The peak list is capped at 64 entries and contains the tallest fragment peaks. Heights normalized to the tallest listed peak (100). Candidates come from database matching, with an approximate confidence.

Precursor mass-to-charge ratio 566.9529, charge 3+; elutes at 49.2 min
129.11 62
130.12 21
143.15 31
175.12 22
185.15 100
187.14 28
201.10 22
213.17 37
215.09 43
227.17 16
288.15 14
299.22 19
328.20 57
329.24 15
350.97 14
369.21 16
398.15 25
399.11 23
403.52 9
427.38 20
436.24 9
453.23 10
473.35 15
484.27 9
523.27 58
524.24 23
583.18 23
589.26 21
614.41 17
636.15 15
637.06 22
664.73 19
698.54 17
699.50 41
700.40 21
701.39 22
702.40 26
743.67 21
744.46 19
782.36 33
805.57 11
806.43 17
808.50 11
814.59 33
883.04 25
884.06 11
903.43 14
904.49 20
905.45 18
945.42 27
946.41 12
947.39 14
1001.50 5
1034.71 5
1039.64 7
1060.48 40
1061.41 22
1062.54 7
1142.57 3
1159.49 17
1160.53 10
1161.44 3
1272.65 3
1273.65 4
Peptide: LVDVLVDYGSDPNHR
P(correct): 0.99
Modifications: none
Elemental formula: C74H115N21O25
Backbone bonds with an ion: 10 of 14
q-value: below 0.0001
Protein match: Inactive serine/threonine-protein kinase TEX14 (Tex14, Q7M6U3)
Location: 71-85
Stretches of unproven order: L1-V2, G9-D11, N13-H14
Fragment assignments: {"185.15": "a2", "523.27": "y4", "328.20": "b3", "1060.48": "y9", "213.17": "b2", "782.36": "y7", "945.42": "y8", "524.24": "y4 isotope", "637.06": "y11++", "1061.41": "y9 isotope", "175.12": "y1", "589.26": "b11++", "427.38": "b4", "1159.49": "y10", "473.35": "y8++", "946.41": "y8 isotope", "1160.53": "y10 isotope", "1273.65": "b12", "1272.65": "y11", "1142.57": "y10-NH3"}

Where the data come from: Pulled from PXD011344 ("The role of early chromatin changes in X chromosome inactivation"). Taxonomy: Mus musculus. Recorded for this sample: strain: TX1072 female embryonic stem cell line or derived clone; material: embryonic stem cell nuclear extract; extract: anti-FLAG immunoprecipitation, on-bead digest. The protease used was trypsin. Acquired on Orbitrap Fusion with HCD. Expect fragment mass errors of up to 0.5 m/z.